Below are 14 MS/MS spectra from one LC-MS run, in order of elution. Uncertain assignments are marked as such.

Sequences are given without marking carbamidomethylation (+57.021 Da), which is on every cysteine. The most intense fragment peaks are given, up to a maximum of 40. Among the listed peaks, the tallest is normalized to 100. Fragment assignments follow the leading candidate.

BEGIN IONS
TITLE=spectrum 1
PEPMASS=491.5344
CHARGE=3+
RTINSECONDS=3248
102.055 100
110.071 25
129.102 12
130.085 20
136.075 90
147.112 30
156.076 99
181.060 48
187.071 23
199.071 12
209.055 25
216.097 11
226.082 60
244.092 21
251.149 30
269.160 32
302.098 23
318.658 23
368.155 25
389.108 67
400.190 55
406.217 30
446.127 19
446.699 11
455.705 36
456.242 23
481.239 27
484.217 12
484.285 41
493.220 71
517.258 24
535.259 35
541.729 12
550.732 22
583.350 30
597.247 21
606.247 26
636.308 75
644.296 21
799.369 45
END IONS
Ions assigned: 102.055 (a(1)) | 156.076 (y(1)) | 136.075 (imm Y) | 636.308 (y(5)) | 493.220 (y(8)^2) | 226.082 (b(2)-18) | 400.190 (y(6)^2) | 799.369 (y(6)) | 455.705 (y(7)-18^2) | 535.259 (y(4)) | 269.160 (y(2)) | 251.149 (y(2)-18) | 406.217 (y(3)) | 481.239 (internal-TEHL) | 606.247 (y(10)-18^2) | 110.071 (imm H) | 368.155 (internal-TEH) | 302.098 (internal-EN[Deamidated]G) | 187.071 (internal-GE) | 318.658 (y(5)^2) | 550.732 (y(9)^2) | 244.092 (b(2)) | 541.729 (y(9)-18^2) | 484.217 (y(8)-18^2) | 216.097 (a(2))
Call: ENEN[Deamidated]GEYTEHLH, 0.99
Mods: deamidation on N4; Elemental formula: C61H85N17O26

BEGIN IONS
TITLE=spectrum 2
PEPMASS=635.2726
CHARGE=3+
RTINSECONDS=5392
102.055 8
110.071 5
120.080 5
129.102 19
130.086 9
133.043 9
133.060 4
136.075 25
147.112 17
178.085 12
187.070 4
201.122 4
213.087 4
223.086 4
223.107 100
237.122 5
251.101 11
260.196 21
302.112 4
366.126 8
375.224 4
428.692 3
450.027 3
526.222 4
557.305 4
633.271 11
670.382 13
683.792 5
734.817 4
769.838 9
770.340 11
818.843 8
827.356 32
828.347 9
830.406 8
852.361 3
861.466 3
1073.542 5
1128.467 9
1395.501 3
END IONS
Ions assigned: 223.107 (a(2)) | 827.356 (y(14)^2) | 136.075 (imm Y) | 260.196 (y(2)) | 129.102 (y(1)-18) | 147.112 (y(1)) | 633.271 (y(10)^2) | 251.101 (b(2)) | 770.340 (y(13)^2 iso1) | 130.086 (y(1)-17) | 1128.467 (y(9)) | 133.043 (imm C(cam)) | 769.838 (y(13)^2) | 818.843 (y(14)-17^2) | 102.055 (imm E) | 366.126 (b(3)) | 683.792 (y(11)^2) | 110.071 (imm H) | 120.080 (imm F) | 187.070 (internal-DA) | 375.224 (y(3)) | 852.361 (y(7))
Call: SYDATTHFETTCN[Deamidated]DIK, 0.99
Mods: deamidation on N13; Elemental formula: C80H118N20O32S

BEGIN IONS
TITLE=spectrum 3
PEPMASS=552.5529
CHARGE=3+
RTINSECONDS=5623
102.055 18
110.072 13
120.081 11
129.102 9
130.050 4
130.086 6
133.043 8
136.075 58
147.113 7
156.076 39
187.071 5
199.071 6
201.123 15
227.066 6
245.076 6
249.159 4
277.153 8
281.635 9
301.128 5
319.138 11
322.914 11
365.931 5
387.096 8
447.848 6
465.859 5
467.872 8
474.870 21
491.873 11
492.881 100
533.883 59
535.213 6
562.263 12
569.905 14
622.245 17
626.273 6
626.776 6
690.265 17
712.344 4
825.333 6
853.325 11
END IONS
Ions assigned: 136.075 (imm Y) | 156.076 (y(1)) | 102.055 (a(1)) | 690.265 (b(5)-18) | 622.245 (y(5)) | 110.072 (imm H) | 853.325 (b(6)-18) | 319.138 (y(2)) | 120.081 (imm F) | 133.043 (imm C(cam)) | 387.096 (b(3)-18) | 227.066 (b(2)-18) | 626.776 (y(9)^2 iso1) | 626.273 (y(9)^2) | 535.213 (y(4)) | 245.076 (b(2)) | 301.128 (y(2)-18)
Call: EDCFRYYSSEYH, 0.99
Mods: only the fixed ones; Elemental formula: C73H94N18O25S

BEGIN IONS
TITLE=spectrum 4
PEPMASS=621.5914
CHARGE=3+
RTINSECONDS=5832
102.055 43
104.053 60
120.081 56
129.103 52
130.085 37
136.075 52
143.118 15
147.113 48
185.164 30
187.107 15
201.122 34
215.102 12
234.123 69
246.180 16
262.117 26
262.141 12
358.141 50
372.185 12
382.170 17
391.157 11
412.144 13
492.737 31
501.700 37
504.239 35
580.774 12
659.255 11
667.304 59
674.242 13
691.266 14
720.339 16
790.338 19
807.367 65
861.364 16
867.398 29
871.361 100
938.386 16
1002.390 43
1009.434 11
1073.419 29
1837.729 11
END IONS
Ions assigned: 871.361 (y(7)) | 234.123 (a(2)) | 104.053 (imm M) | 667.304 (y(5)) | 120.081 (imm F) | 129.103 (y(1)-18) | 136.075 (imm Y) | 147.113 (y(1)) | 102.055 (imm E) | 1002.390 (y(8)) | 501.700 (y(8)^2) | 130.085 (y(1)-17) | 504.239 (y(4)) | 1073.419 (y(9)) | 262.117 (b(2)) | 790.338 (b(8)) | 861.364 (b(9)) | 691.266 (b(7)) | 674.242 (b(7)-17) | 262.141 (y(2)) | 372.185 (y(3)-18) | 391.157 (b(3)) | 1009.434 (y(9)-64)
Call: NFEEGGGVAMGM[Oxidation]YNQDK, 0.98
Mods: oxidation on M12; Elemental formula: C77H115N21O29S2

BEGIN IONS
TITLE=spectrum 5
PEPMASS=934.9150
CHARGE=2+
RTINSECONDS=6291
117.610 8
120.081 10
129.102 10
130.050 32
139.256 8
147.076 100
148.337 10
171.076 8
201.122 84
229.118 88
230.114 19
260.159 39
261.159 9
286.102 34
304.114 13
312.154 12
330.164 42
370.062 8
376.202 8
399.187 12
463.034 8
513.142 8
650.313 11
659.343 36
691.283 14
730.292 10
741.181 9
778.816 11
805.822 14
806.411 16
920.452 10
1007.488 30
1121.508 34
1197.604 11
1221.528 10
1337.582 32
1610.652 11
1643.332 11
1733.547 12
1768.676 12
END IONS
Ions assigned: 147.076 (y(1)) | 229.118 (b(2)) | 201.122 (a(2)) | 330.164 (b(3)) | 260.159 (y(2)) | 659.343 (y(5)) | 286.102 (internal-TSD-18) | 130.050 (y(1)-17) | 1007.488 (y(8)) | 806.411 (y(6)) | 304.114 (internal-TSD) | 312.154 (b(3)-18) | 399.187 (b(4)-18) | 730.292 (b(7)-18) | 920.452 (y(7)) | 120.081 (imm F)
Call: DITSDSENSNFRNEIQ, 0.99
Mods: none; Elemental formula: C75H117N23O33

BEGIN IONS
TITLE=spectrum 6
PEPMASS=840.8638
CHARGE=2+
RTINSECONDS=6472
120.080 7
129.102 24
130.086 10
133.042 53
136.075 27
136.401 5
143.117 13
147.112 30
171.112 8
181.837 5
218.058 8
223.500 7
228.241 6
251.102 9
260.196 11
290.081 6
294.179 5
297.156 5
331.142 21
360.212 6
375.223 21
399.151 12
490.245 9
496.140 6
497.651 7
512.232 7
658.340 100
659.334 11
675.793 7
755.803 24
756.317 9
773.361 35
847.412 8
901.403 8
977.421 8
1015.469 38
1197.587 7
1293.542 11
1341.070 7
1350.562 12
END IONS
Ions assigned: 658.340 (y(6)) | 133.042 (imm C(cam)) | 1015.469 (y(9)) | 773.361 (y(7)) | 147.112 (y(1)) | 136.075 (imm Y) | 129.102 (y(1)-18) | 755.803 (y(13)^2) | 375.223 (y(3)) | 331.142 (b(3)) | 143.117 (a(2)) | 1350.562 (y(12)) | 399.151 (internal-DPAD) | 260.196 (y(2)) | 1293.542 (y(11)) | 130.086 (y(1)-17) | 490.245 (y(4)) | 171.112 (b(2)) | 218.058 (internal-CG) | 512.232 (internal-PADDL) | 675.793 (y(12)^2)
Call: GLCGN[Deamidated]YNQDPADDLK, 0.98
Mods: deamidation on N5; Elemental formula: C69H105N19O28S

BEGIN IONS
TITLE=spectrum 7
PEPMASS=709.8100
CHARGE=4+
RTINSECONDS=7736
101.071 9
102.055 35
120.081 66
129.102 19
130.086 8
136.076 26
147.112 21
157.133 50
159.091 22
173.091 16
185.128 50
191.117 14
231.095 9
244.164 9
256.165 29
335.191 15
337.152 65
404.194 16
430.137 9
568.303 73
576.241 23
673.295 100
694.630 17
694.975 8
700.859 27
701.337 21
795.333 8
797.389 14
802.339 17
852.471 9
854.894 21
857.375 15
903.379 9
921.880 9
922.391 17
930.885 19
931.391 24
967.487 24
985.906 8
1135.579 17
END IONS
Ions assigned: 673.295 (y(6)) | 120.081 (imm F) | 337.152 (y(6)^2) | 157.133 (a(2)) | 185.128 (b(2)) | 102.055 (imm E) | 256.165 (b(3)) | 931.391 (y(17)^2 iso1) | 576.241 (y(5)) | 159.091 (imm W) | 147.112 (y(1)) | 129.102 (y(1)-18) | 930.885 (y(17)^2) | 922.391 (y(25)^3) | 802.339 (y(7)) | 404.194 (y(3)) | 173.091 (internal-AT) | 857.375 (y(16)-18^2) | 244.164 (y(2)) | 101.071 (imm Q) | 903.379 (y(8)) | 921.880 (y(17)-18^2) | 231.095 (internal-ET) | 430.137 (internal-PGDC) | 985.906 (y(18)-18^2) | 130.086 (y(1)-17)
Call: ALAFGN[Deamidated]SWQEETRPGCGATEPGDCPK, 0.55; ALAFGNSWQ[Deamidated]EETRPGCGATEPGDCPK, 0.30

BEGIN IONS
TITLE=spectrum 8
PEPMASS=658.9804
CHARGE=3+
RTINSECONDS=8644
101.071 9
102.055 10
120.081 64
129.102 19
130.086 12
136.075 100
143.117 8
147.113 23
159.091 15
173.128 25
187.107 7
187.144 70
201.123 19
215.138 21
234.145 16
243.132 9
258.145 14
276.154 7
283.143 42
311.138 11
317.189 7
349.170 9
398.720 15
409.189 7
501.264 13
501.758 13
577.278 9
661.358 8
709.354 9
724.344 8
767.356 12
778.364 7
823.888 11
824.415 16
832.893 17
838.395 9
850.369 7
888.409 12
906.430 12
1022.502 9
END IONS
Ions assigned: 136.075 (imm Y) | 120.081 (imm F) | 283.143 (a(2)) | 147.113 (y(1)) | 129.102 (y(1)-18) | 832.893 (y(14)^2) | 234.145 (y(2)) | 130.086 (y(1)-17) | 311.138 (b(2)) | 823.888 (y(14)-18^2) | 101.071 (imm Q) | 1022.502 (y(9)) | 577.278 (y(5)) | 349.170 (y(3)) | 724.344 (y(6))
Call: FYYVDHQGQLFLDDSK, 0.90
Mods: none; Elemental formula: C92H127N21O28

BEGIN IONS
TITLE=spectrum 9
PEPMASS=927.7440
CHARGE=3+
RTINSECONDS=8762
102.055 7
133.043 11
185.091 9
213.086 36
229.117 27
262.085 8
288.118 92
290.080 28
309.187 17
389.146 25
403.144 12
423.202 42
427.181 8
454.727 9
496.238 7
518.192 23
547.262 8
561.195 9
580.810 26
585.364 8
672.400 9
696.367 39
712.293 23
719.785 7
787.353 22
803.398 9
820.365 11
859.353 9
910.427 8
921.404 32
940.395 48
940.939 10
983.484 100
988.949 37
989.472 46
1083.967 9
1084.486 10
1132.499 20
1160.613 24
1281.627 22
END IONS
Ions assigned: 983.484 (y(9)) | 288.118 (y(3)) | 940.395 (b(8)) | 423.202 (internal-PPPM) | 696.367 (internal-PVRVED) | 213.086 (internal-DP) | 921.404 (y(17)^2) | 290.080 (internal-EC) | 229.117 (b(2)) | 389.146 (b(3)) | 712.293 (b(6)) | 518.192 (b(4)) | 787.353 (y(7)) | 1281.627 (y(12)) | 1132.499 (y(21)^2) | 403.144 (y(4)) | 133.043 (imm C(cam)) | 561.195 (internal-PTCSN[Deamidated]) | 185.091 (internal-DP-28) | 262.085 (internal-TC) | 547.262 (y(10)-18^2) | 102.055 (imm E)
Call: VECEPPPMPTCSN[Deamidated]GLQPVRVEDPDG, 0.90
Mods: deamidation on N13; Elemental formula: C115H181N31O43S3

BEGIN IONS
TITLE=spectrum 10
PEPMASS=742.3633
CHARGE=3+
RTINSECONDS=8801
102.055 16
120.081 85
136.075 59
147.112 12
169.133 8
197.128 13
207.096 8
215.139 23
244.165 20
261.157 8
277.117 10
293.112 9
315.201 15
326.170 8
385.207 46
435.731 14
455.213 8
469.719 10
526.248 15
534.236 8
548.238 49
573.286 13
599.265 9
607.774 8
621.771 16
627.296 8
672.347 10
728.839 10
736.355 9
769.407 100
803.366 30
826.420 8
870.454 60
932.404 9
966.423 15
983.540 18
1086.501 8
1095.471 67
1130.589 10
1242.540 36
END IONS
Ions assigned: 769.407 (y(7)) | 120.081 (imm F) | 1095.471 (b(9)) | 870.454 (y(8)) | 136.075 (imm Y) | 548.238 (b(9)^2) | 385.207 (y(7)^2) | 1242.540 (b(10)) | 803.366 (b(7)) | 215.139 (internal-LT) | 244.165 (y(2)) | 983.540 (y(9)) | 621.771 (b(10)^2) | 102.055 (imm E) | 966.423 (b(8)) | 526.248 (internal-PVEEA) | 315.201 (y(3)) | 435.731 (y(8)^2) | 197.128 (internal-PV) | 573.286 (y(5)) | 147.112 (y(1)) | 277.117 (internal-EF) | 728.839 (b(12)^2) | 672.347 (y(6)) | 293.112 (internal-EY) | 736.355 (p-18^3) | 455.213 (internal-PVEE) | 261.157 (internal-FL) | 326.170 (internal-PVE) | 169.133 (internal-PV-28)
Call: YGPRAEEYEFLTPVEEAPK, 0.99
Mods: none; Elemental formula: C102H149N23O33

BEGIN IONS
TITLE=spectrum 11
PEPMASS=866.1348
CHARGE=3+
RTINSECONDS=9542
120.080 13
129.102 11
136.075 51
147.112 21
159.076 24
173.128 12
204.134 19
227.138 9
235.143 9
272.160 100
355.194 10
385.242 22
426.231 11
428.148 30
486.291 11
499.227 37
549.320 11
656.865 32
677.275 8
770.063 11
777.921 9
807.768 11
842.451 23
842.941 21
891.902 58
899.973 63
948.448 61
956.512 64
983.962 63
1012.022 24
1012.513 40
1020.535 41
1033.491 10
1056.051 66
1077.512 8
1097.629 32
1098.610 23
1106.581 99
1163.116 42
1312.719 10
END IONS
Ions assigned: 272.160 (b(3)) | 1106.581 (y(21)^2) | 1056.051 (y(20)^2) | 956.512 (y(18)^2) | 899.973 (y(17)^2) | 1163.116 (y(22)^2) | 1020.535 (y(19)^2) | 1097.629 (y(10)) | 656.865 (y(13)^2) | 1012.022 (y(19)-17^2) | 159.076 (b(2)) | 842.451 (y(16)^2) | 385.242 (b(4)) | 147.112 (y(1)) | 204.134 (y(2)) | 426.231 (internal-TPVQ) | 129.102 (y(1)-18) | 549.320 (y(10)^2) | 486.291 (b(5)) | 1312.719 (y(13)) | 355.194 (internal-GTPV) | 777.921 (y(15)^2)
Call: SAILTAQLDEELGGTPVQSRVVQGK, 0.99
Mods: none; Elemental formula: C111H190N32O39

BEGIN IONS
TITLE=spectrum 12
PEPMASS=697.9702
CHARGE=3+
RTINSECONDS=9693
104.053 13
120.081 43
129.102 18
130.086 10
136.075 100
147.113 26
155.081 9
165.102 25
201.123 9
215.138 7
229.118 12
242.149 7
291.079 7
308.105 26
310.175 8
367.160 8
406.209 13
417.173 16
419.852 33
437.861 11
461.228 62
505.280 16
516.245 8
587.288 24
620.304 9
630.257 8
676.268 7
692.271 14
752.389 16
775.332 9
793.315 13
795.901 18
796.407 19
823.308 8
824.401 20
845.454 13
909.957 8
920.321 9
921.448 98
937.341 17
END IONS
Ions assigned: 136.075 (imm Y) | 921.448 (y(8)) | 461.228 (y(8)^2) | 120.081 (imm F) | 308.105 (b(2)) | 147.113 (y(1)) | 824.401 (y(7)) | 129.102 (y(1)-18) | 505.280 (y(4)) | 417.173 (internal-PGFD) | 692.271 (b(6)) | 406.209 (y(3)) | 104.053 (imm M) | 130.086 (y(1)-17) | 155.081 (internal-PG) | 920.321 (b(8)-17) | 620.304 (y(5)) | 630.257 (internal-PEGTMN) | 516.245 (internal-PGFDV) | 823.308 (b(7))
Call: FCPEGTMNYAPGFDVCVK, 0.99
Mods: only the fixed ones; Elemental formula: C92H134N22O28S3

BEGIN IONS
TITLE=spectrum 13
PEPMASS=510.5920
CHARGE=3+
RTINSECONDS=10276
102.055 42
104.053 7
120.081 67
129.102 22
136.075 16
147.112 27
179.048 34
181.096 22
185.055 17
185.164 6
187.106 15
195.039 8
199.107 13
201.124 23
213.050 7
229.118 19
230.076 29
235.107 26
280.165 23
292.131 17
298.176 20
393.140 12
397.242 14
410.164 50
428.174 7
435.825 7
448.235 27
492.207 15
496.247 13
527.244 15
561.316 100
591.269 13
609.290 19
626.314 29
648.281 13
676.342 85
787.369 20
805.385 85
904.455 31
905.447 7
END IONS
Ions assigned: 561.316 (y(4)) | 805.385 (y(6)) | 676.342 (y(5)) | 410.164 (b(4)-18) | 102.055 (imm E) | 179.048 (y(1)) | 904.455 (y(7)) | 626.314 (b(6)) | 230.076 (b(2)) | 448.235 (y(3)) | 280.165 (internal-PTV-18) | 201.124 (internal-TV) | 181.096 (internal-PT-18) | 298.176 (internal-PTV) | 787.369 (y(6)-18) | 609.290 (b(6)-17) | 229.118 (internal-VE) | 292.131 (y(2)) | 527.244 (b(5)) | 397.242 (internal-PTVV) | 199.107 (internal-PT) | 428.174 (b(4)) | 213.050 (b(2)-17)
Call: DNPTVVVEDLRLC, 0.99
Mods: only the fixed ones; Elemental formula: C64H108N18O23S

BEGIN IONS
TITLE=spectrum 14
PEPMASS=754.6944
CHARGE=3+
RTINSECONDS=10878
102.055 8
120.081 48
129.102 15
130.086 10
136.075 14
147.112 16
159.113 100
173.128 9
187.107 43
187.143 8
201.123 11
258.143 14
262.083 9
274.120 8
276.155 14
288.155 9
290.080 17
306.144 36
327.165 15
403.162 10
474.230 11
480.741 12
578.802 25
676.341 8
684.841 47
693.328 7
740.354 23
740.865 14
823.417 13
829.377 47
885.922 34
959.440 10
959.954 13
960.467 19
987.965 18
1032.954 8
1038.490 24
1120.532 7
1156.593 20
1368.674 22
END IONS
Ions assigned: 159.113 (a(2)) | 120.081 (imm F) | 829.377 (y(14)^2) | 684.841 (y(12)^2) | 187.107 (b(2)) | 306.144 (internal-TGF) | 885.922 (y(15)^2) | 578.802 (y(10)^2) | 1038.490 (y(18)^2) | 740.354 (y(13)-18^2) | 1368.674 (y(12)) | 1156.593 (y(10)) | 960.467 (y(8)) | 987.965 (y(17)^2) | 290.080 (internal-CE) | 147.112 (y(1)) | 129.102 (y(1)-18) | 327.165 (b(4)-18) | 258.143 (y(2)-18) | 276.155 (y(2)) | 823.417 (y(7)) | 480.741 (y(8)^2) | 474.230 (b(5)-18) | 201.123 (internal-VT) | 403.162 (internal-LCE) | 130.086 (y(1)-17) | 262.083 (internal-CE-28) | 288.155 (b(3)) | 173.128 (internal-VT-28) | 274.120 (internal-LC) | 102.055 (imm E) | 693.328 (internal-PDPVHF)
Call: SVTGFLCEPDPVHFSEAIEK, 0.99
Mods: only the fixed ones; Elemental formula: C101H152N24O33S

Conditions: Organism: Homo sapiens. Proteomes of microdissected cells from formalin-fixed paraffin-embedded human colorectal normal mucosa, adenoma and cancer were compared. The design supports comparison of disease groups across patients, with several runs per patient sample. Recorded for this sample: material: colorectal tissue, microdissected cells (FFPE); clinical group: normal mucosa. Fragmentation used: HCD.